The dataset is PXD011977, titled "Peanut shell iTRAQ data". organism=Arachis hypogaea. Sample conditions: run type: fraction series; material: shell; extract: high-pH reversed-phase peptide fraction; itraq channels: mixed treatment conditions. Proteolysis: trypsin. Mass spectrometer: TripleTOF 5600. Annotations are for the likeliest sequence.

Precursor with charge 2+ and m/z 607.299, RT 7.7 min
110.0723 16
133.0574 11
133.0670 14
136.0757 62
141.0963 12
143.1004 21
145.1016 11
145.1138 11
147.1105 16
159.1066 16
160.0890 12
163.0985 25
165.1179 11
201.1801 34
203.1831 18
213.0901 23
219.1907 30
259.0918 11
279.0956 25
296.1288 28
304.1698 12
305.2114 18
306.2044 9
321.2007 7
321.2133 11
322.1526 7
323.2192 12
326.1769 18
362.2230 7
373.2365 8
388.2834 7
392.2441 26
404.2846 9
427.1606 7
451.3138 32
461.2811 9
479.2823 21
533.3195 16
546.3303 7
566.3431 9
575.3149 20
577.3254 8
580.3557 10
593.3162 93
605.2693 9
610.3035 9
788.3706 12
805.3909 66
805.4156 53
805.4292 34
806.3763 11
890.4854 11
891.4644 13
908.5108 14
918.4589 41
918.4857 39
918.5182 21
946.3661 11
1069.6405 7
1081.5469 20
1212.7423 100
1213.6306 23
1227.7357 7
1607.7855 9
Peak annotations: 296.1288 (y2 +YN); 392.2441 (b1 +[iTRAQ8plex]-S); 479.2823 (b2 +S); 593.3162 (b3 +N); 805.3909 (b5 +PD); 918.4857 (b6 +I); 1081.5469 (b7 +Y); 279.0956 (y2-NH3); 575.3149 (b3-H2O); 788.3706 (b5-NH3); 890.4854 (a6); 136.0757 (imm(Y)); 305.2114 (tag ion)
Assignment: [iTRAQ8plex]-SSNPDIYN
Estimated probability: 98%
PTMs: an iTRAQ 8-plex tag on the N-terminus; Chemical formula: C45[13C]7H80N13[15N]O19; Matched intensity: 34%; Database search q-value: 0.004; Residues whose order the peaks leave open: P4-D5